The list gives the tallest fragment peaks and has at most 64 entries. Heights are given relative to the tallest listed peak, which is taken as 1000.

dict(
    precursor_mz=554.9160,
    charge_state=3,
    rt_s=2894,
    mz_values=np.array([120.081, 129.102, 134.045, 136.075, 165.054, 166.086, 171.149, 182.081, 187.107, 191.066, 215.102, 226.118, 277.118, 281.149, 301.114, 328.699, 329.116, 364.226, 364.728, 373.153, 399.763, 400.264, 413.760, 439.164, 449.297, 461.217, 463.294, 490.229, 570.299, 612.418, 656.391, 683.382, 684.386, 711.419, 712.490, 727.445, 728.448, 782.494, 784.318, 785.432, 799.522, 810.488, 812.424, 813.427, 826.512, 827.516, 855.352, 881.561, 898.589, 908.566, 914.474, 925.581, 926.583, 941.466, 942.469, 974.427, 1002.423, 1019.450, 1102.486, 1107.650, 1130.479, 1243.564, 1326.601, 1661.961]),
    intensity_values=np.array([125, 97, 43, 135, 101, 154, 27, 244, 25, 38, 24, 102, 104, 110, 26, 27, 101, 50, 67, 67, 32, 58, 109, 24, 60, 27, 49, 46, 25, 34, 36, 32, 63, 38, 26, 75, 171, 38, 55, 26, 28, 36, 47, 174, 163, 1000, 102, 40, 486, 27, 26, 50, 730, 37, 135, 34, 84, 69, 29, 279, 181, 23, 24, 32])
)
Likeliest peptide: HSMYHGAAFQLTQGD
Match confidence: probable, 90%
Alternatives: none found
Modified residues: none | Molecular formula: C72H103N21O23S | Explained intensity: 14% | Protein: Lymphotoxin-alpha (LTA, P01374) | Measured neutral mass: 1661.726 Da
Peak identities:
F immonium: 120.081
y1: 134.045
Y immonium: 136.075
y2: 191.066
y3-H2O: 301.114
b7: 784.318
b8: 855.352
a9: 974.427
b9: 1002.423
a10: 1102.486
b10: 1130.479
b11: 1243.564
b12-H2O: 1326.601

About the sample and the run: The study covers Homo sapiens and Human immunodeficiency virus 1. Conditions of this sample: strain: CD4.221-C*12:02; material: B lymphoblastoid cells; treatment: HIV-1 NL4-3 infection; genotype: virus wild type; time: 3 days post infection; extract: HLA class I peptides (W6/32 immunoprecipitation); fraction: odd fraction pool. Proteolytic digestion was not part of the sample preparation. Note that the instrument was Q Exactive HF.